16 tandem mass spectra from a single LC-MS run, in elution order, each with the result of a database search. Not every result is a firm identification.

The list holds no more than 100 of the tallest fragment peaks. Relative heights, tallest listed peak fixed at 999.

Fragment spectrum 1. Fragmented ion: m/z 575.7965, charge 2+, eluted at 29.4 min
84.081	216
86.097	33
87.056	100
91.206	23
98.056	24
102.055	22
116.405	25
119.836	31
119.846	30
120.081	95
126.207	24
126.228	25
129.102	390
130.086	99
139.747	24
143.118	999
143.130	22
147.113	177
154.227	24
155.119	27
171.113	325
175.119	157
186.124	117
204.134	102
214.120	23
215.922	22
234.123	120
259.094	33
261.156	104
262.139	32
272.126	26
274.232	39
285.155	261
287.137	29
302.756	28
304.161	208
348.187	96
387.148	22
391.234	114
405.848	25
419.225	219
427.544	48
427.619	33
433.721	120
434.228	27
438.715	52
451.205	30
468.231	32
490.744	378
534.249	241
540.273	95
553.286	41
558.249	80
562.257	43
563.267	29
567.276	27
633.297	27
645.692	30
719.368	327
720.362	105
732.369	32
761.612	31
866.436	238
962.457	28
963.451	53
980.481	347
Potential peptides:
* AVNFK[Carbamidomethyl]DASGGK (0.75)
* another sequence or form (0.25)
What each peak is: 84.081 = immonium K-NH3, 87.056 = immonium N, 120.081 = immonium F, 129.102 = y1-H2O, 130.086 = y1-NH3, 143.118 = a2, 147.113 = y1, 171.113 = b2, 186.124 = y2-H2O, 204.134 = y2, 214.120 = VN internal, 261.156 = y3, 285.155 = b3, 348.187 = y4, 419.225 = y5, 433.721 = y8++, 490.744 = y9++, 534.249 = y6, 540.273 = y10++, 567.276 = precursor-NH3++, 719.368 = y7, 732.369 = b6, 866.436 = y8, 962.457 = y9-H2O, 963.451 = y9-NH3, 980.481 = y9

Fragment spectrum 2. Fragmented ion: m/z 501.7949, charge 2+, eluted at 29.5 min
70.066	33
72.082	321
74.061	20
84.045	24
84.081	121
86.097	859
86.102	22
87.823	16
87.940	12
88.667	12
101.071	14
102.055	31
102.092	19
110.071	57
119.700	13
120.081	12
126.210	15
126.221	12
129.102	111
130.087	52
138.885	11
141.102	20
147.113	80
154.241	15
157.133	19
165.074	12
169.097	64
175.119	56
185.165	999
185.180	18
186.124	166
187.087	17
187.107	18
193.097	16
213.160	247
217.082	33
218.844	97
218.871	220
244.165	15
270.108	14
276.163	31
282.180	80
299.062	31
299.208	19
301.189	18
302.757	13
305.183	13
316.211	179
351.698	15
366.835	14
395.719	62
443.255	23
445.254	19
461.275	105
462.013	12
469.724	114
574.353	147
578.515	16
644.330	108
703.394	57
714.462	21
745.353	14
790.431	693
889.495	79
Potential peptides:
* LVSELK[Carbamidomethyl]EK (0.65)
* LVSELKE[Carbamidomethyl]K (0.10)
* another sequence or form (0.25)
What each peak is (best match): 72.082 = immonium V, 84.045 = immonium E-H2O, 84.081 = immonium K-NH3, 86.097 = immonium L/I, 102.055 = immonium E, 129.102 = y1-H2O, 130.087 = y1-NH3, 147.113 = y1, 169.097 = VS-H2O internal, 185.165 = a2, 187.107 = VS internal, 213.160 = b2, 217.082 = SE internal, 282.180 = b3-H2O, 299.208 = LK[Carbamidomethyl] internal, 395.719 = y6++, 445.254 = y7++, 461.275 = y3, 574.353 = y4, 703.394 = y5, 790.431 = y6, 889.495 = y7

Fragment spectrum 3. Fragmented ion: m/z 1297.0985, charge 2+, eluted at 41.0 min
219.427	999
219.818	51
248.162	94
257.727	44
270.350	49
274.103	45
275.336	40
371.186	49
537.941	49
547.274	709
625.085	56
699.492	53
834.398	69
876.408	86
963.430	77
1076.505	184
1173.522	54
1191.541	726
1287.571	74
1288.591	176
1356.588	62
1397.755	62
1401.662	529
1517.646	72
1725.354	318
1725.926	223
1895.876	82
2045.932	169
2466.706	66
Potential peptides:
* GPGAGGSNVHELDPNTNVNSQPSDTK selected as M+1 (0.90)
What each peak is: 248.162 = y2, 547.274 = y5, 876.408 = y8, 963.430 = b11, 1076.505 = b12, 1173.522 = b13-H2O, 1191.541 = b13, 1288.591 = b14, 1401.662 = y13, 1895.876 = y17, 2045.932 = b21

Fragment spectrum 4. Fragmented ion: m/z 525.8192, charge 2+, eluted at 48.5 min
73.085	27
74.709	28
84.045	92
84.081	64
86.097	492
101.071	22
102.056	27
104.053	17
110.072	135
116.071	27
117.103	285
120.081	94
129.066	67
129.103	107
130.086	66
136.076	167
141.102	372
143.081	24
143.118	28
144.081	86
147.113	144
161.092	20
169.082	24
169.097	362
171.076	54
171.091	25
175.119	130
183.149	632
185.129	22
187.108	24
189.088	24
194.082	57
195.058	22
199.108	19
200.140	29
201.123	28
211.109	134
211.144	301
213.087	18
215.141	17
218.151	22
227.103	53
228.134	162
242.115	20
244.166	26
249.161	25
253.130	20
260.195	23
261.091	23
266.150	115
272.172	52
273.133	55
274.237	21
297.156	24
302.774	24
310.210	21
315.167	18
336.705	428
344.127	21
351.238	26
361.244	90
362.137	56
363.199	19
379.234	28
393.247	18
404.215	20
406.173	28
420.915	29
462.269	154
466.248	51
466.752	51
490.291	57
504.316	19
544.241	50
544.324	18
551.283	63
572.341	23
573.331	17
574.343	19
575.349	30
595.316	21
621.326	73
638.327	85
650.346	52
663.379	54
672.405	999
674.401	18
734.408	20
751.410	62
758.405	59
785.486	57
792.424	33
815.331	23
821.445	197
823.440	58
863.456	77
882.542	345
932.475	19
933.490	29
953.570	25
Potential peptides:
* PAPLPIVTSR (0.99)
What each peak is: 86.097 = immonium L/I, 141.102 = a2, 161.092 = TS-CO internal, 169.097 = b2, 171.076 = TS-H2O internal, 175.119 = y1, 183.149 = PL-CO internal, 189.088 = TS internal, 201.123 = VT internal, 211.144 = PL internal, 266.150 = b3, 310.210 = PIV internal, 336.705 = y6++, 351.238 = a4, 363.199 = y3, 379.234 = b4, 393.247 = y7++, 462.269 = y4, 575.349 = y5, 672.405 = y6, 785.486 = y7, 882.542 = y8, 953.570 = y9

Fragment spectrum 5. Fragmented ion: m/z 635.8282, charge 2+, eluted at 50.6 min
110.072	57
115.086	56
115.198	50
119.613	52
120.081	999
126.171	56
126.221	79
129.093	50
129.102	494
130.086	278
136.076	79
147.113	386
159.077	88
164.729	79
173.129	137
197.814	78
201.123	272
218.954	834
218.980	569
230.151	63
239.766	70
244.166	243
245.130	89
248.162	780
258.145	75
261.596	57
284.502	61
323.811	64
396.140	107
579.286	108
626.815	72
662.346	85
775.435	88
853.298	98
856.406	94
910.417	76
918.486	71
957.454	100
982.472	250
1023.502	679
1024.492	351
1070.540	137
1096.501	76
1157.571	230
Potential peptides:
* ISLTTQLEDTK with a sodium ion in place of a proton (+21.982 Da) (unlocalised) (0.90)
What each peak is: 129.102 = y1-H2O, 130.086 = y1-NH3, 147.113 = y1, 173.129 = a2, 201.123 = b2, 230.151 = y2-H2O, 248.162 = y2, 579.286 = y10++, 856.406 = y7, 957.454 = y8, 1023.502 = b9, 1070.540 = y9, 1157.571 = y10

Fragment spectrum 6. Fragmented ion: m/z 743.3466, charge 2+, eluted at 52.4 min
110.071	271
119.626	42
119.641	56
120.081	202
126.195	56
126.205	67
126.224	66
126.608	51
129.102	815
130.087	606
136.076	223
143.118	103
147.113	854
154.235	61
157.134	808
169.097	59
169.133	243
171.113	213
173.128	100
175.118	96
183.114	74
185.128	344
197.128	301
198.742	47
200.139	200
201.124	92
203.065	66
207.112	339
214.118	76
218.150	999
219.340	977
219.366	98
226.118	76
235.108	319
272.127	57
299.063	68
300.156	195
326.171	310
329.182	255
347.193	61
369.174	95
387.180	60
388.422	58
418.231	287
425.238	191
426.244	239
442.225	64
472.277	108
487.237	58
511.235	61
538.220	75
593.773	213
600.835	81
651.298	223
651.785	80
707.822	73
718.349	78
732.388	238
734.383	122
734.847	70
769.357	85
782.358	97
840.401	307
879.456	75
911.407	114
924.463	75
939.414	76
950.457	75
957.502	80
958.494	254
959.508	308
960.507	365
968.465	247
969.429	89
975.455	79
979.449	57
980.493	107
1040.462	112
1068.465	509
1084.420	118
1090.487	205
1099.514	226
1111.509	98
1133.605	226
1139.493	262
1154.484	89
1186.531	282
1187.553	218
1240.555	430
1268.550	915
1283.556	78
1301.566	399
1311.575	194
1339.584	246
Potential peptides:
* ALDSMQASLEAEAK and a sodium ion in place of a proton (+21.982 Da), position not fixed by the fragments (0.90)
What each peak is: 129.102 = y1-H2O, 130.087 = y1-NH3, 147.113 = y1, 157.134 = a2, 185.128 = b2, 200.139 = y2-H2O, 201.124 = y2-NH3, 203.065 = DS internal, 218.150 = y2, 272.127 = AEA internal, 300.156 = b3, 329.182 = y3-H2O, 347.193 = y3, 369.174 = b4-H2O, 387.180 = b4, 418.231 = y4, 593.773 = y11++, 651.298 = y12++, 707.822 = y13++, 769.357 = y7, 840.401 = y8, 950.457 = y9-H2O, 968.465 = y9, 1068.465 = b10, 1099.514 = y10, 1111.509 = a11, 1139.493 = b11, 1186.531 = y11, 1240.555 = a12, 1268.550 = b12, 1283.556 = y12-H2O, 1301.566 = y12, 1339.584 = b13

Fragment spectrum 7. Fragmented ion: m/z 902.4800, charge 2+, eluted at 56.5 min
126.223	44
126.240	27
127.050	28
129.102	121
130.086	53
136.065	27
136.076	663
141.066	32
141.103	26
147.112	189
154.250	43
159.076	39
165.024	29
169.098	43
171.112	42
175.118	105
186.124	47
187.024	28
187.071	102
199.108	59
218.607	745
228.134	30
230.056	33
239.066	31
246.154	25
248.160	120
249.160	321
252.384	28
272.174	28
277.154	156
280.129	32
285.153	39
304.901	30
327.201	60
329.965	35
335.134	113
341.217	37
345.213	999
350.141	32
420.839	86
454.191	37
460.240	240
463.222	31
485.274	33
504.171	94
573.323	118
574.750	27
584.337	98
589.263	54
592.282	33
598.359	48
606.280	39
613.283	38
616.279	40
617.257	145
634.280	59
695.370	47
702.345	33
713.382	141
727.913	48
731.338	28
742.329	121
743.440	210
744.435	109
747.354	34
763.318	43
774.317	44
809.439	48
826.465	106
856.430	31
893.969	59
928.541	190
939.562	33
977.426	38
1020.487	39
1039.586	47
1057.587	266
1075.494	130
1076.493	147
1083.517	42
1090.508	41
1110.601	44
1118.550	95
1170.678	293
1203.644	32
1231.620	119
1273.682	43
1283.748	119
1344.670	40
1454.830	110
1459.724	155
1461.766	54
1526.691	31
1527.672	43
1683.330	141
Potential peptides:
* GEYGNLIEK[Carbamidomethyl]GIIDPTK (0.75)
* another sequence or form (0.25)
What each peak is: 129.102 = y1-H2O, 130.086 = y1-NH3, 136.076 = immonium Y, 147.112 = y1, 159.076 = a2, 171.112 = GI internal, 187.071 = b2, 199.108 = PT internal, 228.134 = NL internal, 248.160 = y2, 285.153 = GNL internal, 327.201 = y3-H2O, 335.134 = YGN internal, 341.217 = NLI internal, 345.213 = y3, 350.141 = b3, 460.240 = y4, 485.274 = IEK[Carbamidomethyl]G internal, 504.171 = b5-NH3, 573.323 = y5, 616.279 = b6-H2O, 617.257 = b6-NH3, 634.280 = b6, 727.913 = y13++, 743.440 = y7, 747.354 = b7, 809.439 = y14++, 893.969 = precursor-NH3++, 928.541 = y8, 1039.586 = y9-H2O, 1057.587 = y9, 1118.550 = b10, 1170.678 = y10, 1231.620 = b11, 1283.748 = y11, 1454.830 = y13, 1459.724 = b13

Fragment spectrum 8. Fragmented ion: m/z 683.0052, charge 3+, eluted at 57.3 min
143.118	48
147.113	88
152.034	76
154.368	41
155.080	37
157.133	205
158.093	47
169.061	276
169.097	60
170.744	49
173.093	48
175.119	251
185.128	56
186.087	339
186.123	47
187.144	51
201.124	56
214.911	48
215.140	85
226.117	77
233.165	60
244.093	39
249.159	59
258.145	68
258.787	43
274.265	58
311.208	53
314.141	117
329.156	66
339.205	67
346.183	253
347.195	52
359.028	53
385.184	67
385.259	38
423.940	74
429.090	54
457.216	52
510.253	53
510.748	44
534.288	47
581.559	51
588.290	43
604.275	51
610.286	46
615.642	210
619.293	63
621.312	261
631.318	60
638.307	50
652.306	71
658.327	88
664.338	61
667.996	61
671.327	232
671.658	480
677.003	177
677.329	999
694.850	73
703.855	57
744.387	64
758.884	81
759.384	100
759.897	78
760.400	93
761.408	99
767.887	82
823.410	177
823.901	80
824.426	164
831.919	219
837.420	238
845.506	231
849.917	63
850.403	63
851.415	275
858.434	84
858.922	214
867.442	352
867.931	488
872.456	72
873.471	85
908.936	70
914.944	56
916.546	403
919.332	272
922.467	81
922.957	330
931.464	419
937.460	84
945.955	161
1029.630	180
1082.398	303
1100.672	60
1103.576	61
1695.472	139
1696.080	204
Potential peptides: none found

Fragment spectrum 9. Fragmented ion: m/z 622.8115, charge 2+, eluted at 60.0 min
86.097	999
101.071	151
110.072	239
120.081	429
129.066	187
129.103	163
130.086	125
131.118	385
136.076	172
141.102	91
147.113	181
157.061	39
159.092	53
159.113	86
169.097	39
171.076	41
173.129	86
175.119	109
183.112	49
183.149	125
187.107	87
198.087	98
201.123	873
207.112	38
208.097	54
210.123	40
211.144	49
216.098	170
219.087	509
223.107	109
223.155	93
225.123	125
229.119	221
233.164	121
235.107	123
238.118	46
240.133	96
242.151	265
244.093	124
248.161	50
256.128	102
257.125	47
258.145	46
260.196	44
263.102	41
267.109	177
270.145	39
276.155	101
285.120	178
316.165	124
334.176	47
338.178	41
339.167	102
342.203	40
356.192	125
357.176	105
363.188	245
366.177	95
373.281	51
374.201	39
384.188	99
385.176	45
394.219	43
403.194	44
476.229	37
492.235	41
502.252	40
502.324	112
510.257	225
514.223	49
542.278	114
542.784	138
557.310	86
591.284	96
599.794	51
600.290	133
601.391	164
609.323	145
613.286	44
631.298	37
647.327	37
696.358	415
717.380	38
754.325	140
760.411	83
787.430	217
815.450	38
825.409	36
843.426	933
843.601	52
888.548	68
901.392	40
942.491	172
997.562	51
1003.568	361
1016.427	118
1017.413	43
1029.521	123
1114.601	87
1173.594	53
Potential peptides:
* AGSSVFSVFSQ[Deamidated]K (0.99)
What each peak is: 101.071 = a2, 120.081 = immonium F, 129.066 = b2, 129.103 = y1-H2O, 130.086 = y1-NH3, 147.113 = y1, 198.087 = b3-H2O, 216.098 = b3, 258.145 = y2-H2O, 276.155 = y2, 285.120 = b4-H2O, 316.165 = SVF-H2O internal, 334.176 = SVF internal, 363.188 = y3, 384.188 = b5-H2O, 510.257 = y4, 609.323 = y5, 696.358 = y6, 825.409 = y7-H2O, 843.426 = y7, 942.491 = y8, 1029.521 = y9

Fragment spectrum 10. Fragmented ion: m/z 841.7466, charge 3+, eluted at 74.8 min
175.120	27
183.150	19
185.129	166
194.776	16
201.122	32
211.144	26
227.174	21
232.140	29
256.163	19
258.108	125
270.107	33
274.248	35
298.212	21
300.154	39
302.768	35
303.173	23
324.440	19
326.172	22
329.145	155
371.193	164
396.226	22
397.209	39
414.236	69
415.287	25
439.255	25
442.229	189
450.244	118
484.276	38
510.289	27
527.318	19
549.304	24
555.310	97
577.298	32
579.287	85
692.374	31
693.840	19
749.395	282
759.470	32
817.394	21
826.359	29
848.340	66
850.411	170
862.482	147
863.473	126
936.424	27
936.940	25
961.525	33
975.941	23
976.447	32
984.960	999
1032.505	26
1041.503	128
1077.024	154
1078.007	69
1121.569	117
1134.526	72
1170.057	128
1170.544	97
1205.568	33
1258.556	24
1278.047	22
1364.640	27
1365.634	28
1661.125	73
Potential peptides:
* LAADALPGDLAEQDC[Carbamidomethyl]VLGLEFAGR with a sodium ion in place of a proton (+21.982 Da); the site is not settled (0.90)
What each peak is: 175.120 = y1, 183.150 = LP-CO internal, 185.129 = b2, 211.144 = LP internal, 232.140 = y2, 256.163 = b3, 258.108 = AAD internal, 270.107 = PGD internal, 300.154 = DAL internal, 303.173 = y3, 329.145 = AADA internal, 371.193 = b4, 397.209 = DALP internal, 414.236 = a5, 442.229 = b5, 450.244 = y4, 527.318 = a6, 555.310 = b6, 579.287 = y5, 692.374 = y6, 749.395 = y7, 850.411 = y15++, 862.482 = y8, 936.424 = y17++, 975.941 = y18-H2O++, 976.447 = y18-NH3++, 984.960 = y18++, 1032.505 = y19-H2O++, 1041.503 = y19++, 1077.024 = y20++, 1121.569 = y10, 1134.526 = y21++, 1170.057 = y22++, 1205.568 = y23++, 1364.640 = y12, 1365.634 = y12 isotope

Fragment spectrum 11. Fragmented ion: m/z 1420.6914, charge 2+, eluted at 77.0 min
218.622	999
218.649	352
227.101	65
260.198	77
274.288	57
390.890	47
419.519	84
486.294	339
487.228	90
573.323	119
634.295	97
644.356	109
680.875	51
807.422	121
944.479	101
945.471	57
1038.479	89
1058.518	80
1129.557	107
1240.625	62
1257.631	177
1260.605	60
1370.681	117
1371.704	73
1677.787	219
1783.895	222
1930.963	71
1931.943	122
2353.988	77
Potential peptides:
* AGTFGAFEQFGNELLQANHYASPEIK selected as M+1 (0.90)
What each peak is: 227.101 = PE internal, 260.198 = y2, 486.294 = y4, 487.228 = b6-H2O, 573.323 = y5, 634.295 = b7-H2O, 644.356 = y6, 807.422 = y7, 944.479 = y8, 1038.479 = b10-H2O, 1058.518 = y9, 1129.557 = y10, 1257.631 = y11, 1370.681 = y12, 1783.895 = y16, 1930.963 = y17

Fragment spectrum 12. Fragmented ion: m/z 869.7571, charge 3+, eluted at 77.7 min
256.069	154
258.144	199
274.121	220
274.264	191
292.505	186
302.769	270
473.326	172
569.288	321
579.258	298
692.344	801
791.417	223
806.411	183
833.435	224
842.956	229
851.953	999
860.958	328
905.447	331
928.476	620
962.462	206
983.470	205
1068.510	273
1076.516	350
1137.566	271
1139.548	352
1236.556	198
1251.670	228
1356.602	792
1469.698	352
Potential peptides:
* KIDGHEISWALGC[Carbamidomethyl]AYNVLTSDEK selected as M+1 (0.90)
What each peak is: 258.144 = y2-H2O, 569.288 = b10++, 579.258 = y5, 692.344 = y6, 791.417 = y7, 905.447 = y8, 1068.510 = y9, 1137.566 = b10, 1139.548 = y10, 1356.602 = y12, 1469.698 = y13

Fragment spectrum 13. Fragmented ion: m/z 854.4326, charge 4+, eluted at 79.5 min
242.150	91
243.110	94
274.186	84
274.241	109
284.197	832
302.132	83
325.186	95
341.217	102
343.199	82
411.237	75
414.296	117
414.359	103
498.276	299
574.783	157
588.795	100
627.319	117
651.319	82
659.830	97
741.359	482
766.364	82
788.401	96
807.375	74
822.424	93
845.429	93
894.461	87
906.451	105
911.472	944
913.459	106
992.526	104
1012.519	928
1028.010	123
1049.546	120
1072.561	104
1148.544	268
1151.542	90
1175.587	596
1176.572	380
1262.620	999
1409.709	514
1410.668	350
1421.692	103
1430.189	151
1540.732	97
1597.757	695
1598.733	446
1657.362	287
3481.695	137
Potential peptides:
* LVALGTPGTWDHIVN[Deamidated]QIGMFSYTGLNESHVR selected as M+1 (0.75)
* LVALGTPGTWDHIVNQ[Deamidated]IGMFSYTGLNESHVR selected as M+1 (0.10)
* LVALGTPGTWDHIVNQIGMFSYTGLNESHVR selected as M+2 (0.05)
What each peak is (best match): 242.150 = QI internal, 274.186 = y2, 284.197 = b3, 341.217 = VALG internal, 343.199 = ALGT internal, 498.276 = y4, 627.319 = y5, 741.359 = y6, 788.401 = b15++, 894.461 = y8-NH3, 911.472 = y8, 1012.519 = y9, 1175.587 = y10, 1262.620 = y11, 1409.709 = y12, 1421.692 = y25-NH3++, 1430.189 = y25++, 1540.732 = y13, 1597.757 = y14

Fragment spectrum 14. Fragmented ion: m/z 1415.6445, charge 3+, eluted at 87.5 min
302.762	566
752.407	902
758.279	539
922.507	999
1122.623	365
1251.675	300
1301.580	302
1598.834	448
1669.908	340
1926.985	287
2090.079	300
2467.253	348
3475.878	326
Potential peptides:
* NNFNMM[Oxidation]SNDYNNSSNYNLYGLSASFLESLGISGPLHNK selected as M+2 (0.20)
* NNFNM[Oxidation]MSNDYNNSSNYNLYGLSASFLESLGISGPLHNK selected as M+2 (0.20)
* another sequence or form (0.60)
What each peak is (best match): 752.407 = y7, 922.507 = y9, 1122.623 = y11, 1251.675 = y12, 1598.834 = y15, 1669.908 = y16, 2090.079 = y20

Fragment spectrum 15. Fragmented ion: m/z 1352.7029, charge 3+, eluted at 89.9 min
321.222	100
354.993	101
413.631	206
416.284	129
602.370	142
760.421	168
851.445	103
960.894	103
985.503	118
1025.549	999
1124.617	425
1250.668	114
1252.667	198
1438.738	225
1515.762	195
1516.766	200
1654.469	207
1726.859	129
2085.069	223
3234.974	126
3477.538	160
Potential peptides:
* ATM[Oxidation]LESAPHLTHPLPIMLPVYTWWQVPYYWVGIK selected as M+2 (0.55)
* another sequence or form (0.45)
What each peak is: 416.284 = y4, 602.370 = y5, 985.503 = b18++, 1025.549 = y8, 1124.617 = y9, 1252.667 = y10, 1438.738 = y11, 1515.762 = b14, 1516.766 = b14 isotope, 1726.859 = b29++, 2085.069 = y16

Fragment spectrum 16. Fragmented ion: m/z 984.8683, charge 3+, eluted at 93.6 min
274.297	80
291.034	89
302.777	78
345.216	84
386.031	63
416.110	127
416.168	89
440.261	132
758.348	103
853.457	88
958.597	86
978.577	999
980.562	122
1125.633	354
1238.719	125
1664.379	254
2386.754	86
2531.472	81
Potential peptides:
* ELIGEFENLLGDNGVLLFPTLNLPAPR selected as M+1 (0.45)
* ELIGEFENLLGDN[Deamidated]GVLLFPTLNLPAPR (0.10)
* another sequence or form (0.45)
What each peak is (best match): 440.261 = y4, 978.577 = y9, 1125.633 = y10, 1238.719 = y11

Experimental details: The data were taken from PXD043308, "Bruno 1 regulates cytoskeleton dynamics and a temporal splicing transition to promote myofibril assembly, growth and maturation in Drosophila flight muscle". The sample under study is from Drosophila melanogaster. Conditions of this sample: material: flight muscle. The proteins were cleaved with trypsin. Run on Q Exactive HF, fragmented with HCD.